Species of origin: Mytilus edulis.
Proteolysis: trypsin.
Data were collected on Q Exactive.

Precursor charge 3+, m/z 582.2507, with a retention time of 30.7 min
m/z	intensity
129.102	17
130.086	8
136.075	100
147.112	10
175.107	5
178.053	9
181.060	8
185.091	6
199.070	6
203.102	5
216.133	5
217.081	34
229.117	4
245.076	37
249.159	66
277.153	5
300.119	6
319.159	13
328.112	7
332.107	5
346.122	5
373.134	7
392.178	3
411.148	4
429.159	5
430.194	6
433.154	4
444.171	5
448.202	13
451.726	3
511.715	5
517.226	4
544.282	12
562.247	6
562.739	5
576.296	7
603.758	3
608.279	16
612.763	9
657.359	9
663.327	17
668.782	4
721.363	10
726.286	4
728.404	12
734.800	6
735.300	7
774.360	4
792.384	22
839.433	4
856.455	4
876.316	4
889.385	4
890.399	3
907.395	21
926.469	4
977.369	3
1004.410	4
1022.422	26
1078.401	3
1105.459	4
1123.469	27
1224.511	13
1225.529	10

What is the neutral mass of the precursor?
Computed: 1743.730 Da. Method: (m/z − 1.00728) × 3.

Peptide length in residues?
Residue count: 15.

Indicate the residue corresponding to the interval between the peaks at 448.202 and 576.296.
For a gap of 128.094, the match is lysine (K), with residue mass 128.095.

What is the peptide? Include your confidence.
YIDETTDDESKEGDK
P(correct): 0.99

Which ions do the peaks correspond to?
- 129.10: y1-H2O
- 130.09: y1-NH3
- 136.08: Y immonium
- 147.11: y1
- 175.11: internal TT-CO
- 185.09: internal TT-H2O
- 199.07: internal TD-H2O
- 203.10: internal TT
- 216.13: internal SK
- 217.08: internal TD
- 229.12: internal ID
- 245.08: internal DE
- 249.16: a2
- 277.15: b2
- 319.16: y3
- 328.11: internal DET-H2O
- 332.11: internal TDD
- 346.12: internal DET
- 392.18: b3
- 430.19: y4-H2O
- 433.15: internal TTDD
- 448.20: y4
- 511.72: y9(2+)
- 576.30: y5
- 603.76: y11-H2O(2+)
- 612.76: y11(2+)
- 663.33: y6
- 726.29: y13-NH3(2+)
- 734.80: y13(2+)
- 735.30: y13(2+) iso1
- 774.36: y7-H2O
- 889.39: y8-H2O
- 907.40: y8
- 1004.41: y9-H2O
- 1022.42: y9
- 1105.46: y10-H2O
- 1123.47: y10
- 1224.51: y11

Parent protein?
Uncharacterized protein (MEDL_59668, A0A8S3UNQ8), residues 212 to 226.

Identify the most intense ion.
The identity of the m/z 136.075 peak is Y immonium: the immonium ion of tyrosine.

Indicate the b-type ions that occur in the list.
b2 and b3.